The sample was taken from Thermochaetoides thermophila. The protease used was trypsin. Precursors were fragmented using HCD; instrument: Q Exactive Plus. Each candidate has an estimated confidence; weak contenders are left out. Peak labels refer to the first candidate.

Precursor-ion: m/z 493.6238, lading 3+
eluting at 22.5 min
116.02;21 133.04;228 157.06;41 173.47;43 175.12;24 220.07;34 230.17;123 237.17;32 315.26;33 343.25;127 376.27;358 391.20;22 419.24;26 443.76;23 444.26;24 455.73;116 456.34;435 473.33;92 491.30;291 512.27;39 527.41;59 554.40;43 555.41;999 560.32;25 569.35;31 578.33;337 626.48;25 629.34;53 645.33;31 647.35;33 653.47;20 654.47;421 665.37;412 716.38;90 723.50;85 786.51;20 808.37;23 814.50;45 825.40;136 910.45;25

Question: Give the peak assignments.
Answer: b3 (555.41) | b2 (456.34) | b4 (654.47) | y4 (665.37) | y1 (376.27) | y3 (578.33) | y2 (491.30) | C(cam) immonium (133.04) | y5 (825.40) | b1 (343.25) | intact tag (230.17) | a3 (527.41) | b5 (814.50) | y7²⁺ (512.27) | a1 (315.26) | y4-H2O (647.35) | y3-H2O (560.32) | a4 (626.48) | y5-NH3 (808.37) | a5 (786.51)

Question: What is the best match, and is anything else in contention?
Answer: [TMT6plex]-LLVVC[Carbamidomethyl]SSDK[TMT6plex] (0.99)

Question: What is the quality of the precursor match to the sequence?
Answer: m/z (calc) = 493.6266; error = -5.7 ppm.

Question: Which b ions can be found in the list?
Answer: b1, b2, b3, b4 and b5.

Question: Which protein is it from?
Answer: ATP synthase subunit gamma (CTHT_0057740, G0SCM3, Chaetomium thermophilum), residues 95 to 103.

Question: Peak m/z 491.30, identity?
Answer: The signal at m/z 491.30 corresponds to y2, namely the last 2 residues (DK), charge 1+.